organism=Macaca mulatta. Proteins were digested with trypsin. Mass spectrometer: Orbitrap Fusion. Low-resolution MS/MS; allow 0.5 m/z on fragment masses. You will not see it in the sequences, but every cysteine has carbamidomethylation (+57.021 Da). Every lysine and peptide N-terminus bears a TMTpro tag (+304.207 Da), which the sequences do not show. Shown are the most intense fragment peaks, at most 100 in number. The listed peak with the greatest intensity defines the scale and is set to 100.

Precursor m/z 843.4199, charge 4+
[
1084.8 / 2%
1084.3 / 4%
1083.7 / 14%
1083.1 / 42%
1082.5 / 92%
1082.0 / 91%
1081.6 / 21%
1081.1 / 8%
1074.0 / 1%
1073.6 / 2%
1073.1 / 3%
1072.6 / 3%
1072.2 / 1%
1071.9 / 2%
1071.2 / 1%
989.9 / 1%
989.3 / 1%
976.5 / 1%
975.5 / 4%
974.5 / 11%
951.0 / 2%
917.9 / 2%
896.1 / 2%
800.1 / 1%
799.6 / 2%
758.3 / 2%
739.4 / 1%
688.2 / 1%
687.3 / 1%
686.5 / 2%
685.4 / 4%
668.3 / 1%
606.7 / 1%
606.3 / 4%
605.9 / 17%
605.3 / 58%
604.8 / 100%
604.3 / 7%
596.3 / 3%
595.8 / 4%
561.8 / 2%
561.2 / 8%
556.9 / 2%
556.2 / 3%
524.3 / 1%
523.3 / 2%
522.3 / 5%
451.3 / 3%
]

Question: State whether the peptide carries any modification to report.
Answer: No, nothing to report.

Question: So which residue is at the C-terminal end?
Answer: Lysine (K).

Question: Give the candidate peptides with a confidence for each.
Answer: AYEATLEKCCAAADPHECYAK 99%

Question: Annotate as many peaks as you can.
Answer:
m/z 451.3: y1
m/z 522.3: y2
m/z 685.4: y3
m/z 974.5: y5
m/z 556.2: y6²⁺
m/z 604.8: y7²⁺
m/z 1082.5: b7
m/z 1082.0: b14²⁺
m/z 1073.1: b14-H2O²⁺
m/z 523.3: y2 13C
m/z 686.5: y3 13C
m/z 975.5: y5 13C